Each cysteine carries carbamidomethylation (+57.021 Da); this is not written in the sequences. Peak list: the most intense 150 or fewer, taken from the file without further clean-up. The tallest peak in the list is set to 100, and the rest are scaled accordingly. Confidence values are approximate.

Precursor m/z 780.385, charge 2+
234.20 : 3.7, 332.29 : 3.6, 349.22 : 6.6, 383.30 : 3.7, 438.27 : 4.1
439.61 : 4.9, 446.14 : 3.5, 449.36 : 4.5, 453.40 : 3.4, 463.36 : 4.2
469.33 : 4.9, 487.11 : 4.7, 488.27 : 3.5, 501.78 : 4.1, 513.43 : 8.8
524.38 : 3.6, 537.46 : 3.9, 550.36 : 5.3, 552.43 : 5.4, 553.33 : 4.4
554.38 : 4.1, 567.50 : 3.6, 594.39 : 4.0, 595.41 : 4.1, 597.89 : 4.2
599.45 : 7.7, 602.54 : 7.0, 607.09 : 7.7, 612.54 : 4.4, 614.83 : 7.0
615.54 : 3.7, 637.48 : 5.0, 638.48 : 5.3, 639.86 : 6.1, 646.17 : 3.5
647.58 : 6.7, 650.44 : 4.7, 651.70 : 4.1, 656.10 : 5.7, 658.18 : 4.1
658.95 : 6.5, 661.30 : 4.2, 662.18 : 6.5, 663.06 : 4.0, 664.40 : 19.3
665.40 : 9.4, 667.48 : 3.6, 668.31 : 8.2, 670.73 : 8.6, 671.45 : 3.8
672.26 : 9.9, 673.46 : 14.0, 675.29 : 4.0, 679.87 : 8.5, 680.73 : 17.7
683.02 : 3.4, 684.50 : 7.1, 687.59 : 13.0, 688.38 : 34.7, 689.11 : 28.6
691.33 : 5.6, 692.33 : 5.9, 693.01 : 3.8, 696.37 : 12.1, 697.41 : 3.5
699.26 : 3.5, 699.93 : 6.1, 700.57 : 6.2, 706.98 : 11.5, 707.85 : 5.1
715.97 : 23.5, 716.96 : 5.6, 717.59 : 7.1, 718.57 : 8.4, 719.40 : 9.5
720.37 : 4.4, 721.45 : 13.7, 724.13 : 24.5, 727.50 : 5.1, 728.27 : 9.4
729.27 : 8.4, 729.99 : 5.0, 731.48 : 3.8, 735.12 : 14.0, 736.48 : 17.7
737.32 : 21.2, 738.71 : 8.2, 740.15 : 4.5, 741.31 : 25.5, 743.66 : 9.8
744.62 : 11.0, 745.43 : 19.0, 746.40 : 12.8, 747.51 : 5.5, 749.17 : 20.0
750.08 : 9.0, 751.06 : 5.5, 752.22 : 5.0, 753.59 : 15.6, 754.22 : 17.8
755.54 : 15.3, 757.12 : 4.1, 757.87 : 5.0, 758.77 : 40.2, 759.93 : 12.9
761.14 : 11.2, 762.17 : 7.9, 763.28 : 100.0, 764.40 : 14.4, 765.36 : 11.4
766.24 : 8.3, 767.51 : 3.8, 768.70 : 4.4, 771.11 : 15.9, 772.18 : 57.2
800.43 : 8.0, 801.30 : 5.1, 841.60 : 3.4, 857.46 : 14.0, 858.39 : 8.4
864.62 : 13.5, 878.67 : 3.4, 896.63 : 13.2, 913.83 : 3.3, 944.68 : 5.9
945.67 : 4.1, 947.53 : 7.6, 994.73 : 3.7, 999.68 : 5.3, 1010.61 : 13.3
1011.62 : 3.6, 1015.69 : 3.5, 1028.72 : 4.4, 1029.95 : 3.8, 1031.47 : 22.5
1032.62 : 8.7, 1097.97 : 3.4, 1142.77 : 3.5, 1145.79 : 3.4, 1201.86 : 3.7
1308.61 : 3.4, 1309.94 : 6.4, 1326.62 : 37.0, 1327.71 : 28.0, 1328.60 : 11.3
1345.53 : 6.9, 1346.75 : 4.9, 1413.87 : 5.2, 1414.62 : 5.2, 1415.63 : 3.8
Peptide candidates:
* LAPREESLNSNDSK (99%)
Modifications: none | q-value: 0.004 | From protein: Ribosome quality control complex subunit NEMF (Nemf, Q8CCP0) | Location: 785-798 | Organism: Mus musculus | Measured neutral mass: 1558.755 Da | Residues the ladder does not order: P3-R4, S7-L8, S13-K14
Fragment ions: y2 (234.20); y3 (349.22); b4 (438.27); y4-NH3 (446.14); y4 (463.36); y6 (664.40); y6 isotope (665.40); a6 (668.31); y12++ (688.38); b6 (696.37); b6 isotope (697.41); y13++ (724.13); y8 (864.62); b8 (896.63); b9 (1010.61); b9 isotope (1011.62); b12-H2O (1308.61); b12 (1326.62); b12 isotope (1327.71)

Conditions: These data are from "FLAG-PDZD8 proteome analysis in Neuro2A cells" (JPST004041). The sample is from Mus musculus. The study identifies proteins that associate with PDZD8 in mouse Neuro2A cells. FLAG-PDZD8 complexes were purified from cells stably expressing FLAG-PDZD8 or an empty control vector and analysed by shotgun proteomics; peptides found in the control were subtracted from those in the FLAG-PDZD8 pull-down. Anti-FLAG immunopurification from whole cell extracts, SDS-PAGE with silver staining, shotgun LC-MS/MS on an LTQ Orbitrap. Recorded for this sample: strain: Neuro2A; material: cells; extract: anti-FLAG immunoprecipitate, SDS-PAGE. The protease used was trypsin. The instrument was LTQ Orbitrap. Expect fragment mass errors of up to 0.5 m/z.